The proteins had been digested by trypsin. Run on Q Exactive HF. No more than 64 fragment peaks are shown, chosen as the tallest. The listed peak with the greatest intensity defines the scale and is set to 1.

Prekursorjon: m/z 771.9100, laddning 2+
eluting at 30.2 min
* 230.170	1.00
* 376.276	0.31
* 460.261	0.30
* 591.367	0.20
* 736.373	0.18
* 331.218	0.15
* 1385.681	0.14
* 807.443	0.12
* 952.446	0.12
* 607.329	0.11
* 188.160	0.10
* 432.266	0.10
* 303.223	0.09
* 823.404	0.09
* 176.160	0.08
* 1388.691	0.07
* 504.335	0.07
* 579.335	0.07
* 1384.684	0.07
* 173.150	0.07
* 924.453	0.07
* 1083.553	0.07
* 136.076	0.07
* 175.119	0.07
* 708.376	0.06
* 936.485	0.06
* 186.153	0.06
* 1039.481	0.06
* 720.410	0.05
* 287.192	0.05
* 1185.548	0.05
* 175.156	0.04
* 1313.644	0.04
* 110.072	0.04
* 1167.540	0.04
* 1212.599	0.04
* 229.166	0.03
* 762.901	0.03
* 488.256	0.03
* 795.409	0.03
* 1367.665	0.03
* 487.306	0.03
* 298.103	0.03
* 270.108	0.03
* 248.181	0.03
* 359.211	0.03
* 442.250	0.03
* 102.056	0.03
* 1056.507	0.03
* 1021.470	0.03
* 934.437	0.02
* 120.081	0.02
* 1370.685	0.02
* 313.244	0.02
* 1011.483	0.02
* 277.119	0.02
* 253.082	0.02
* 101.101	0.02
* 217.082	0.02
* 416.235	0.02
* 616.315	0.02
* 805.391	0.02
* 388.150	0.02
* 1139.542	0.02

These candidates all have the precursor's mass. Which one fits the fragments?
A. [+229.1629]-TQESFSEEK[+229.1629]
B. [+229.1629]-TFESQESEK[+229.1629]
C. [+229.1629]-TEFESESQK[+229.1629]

[+229.1629]-TEFESESQK[+229.1629], listed as C. b and y ions matched to peaks: 4 for A, 6 for B and 16 for C.

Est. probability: 0.99
Explained peaks: 102.06: E immonium; 120.08: F immonium; 217.08: internal-ES; 230.17: intact tag; 277.12: internal-EF; 303.22: a1; 331.22: b1; 376.28: y1; 432.27: a2; 442.25: b2-H2O; 460.26: b2; 487.31: y2-NH3; 504.34: y2; 579.34: a3; 591.37: y3; 607.33: b3; 708.38: a4; 720.41: y4; 736.37: b4; 762.90: precursor-H2O 2+; 795.41: a5; 805.39: b5-H2O; 807.44: y5; 823.40: b5; 924.45: a6; 934.44: b6-H2O; 936.49: y6; 952.45: b6; 1011.48: a7; 1021.47: b7-H2O; 1039.48: b7; 1083.55: y7; 1139.54: a8; 1167.54: b8; 1212.60: y8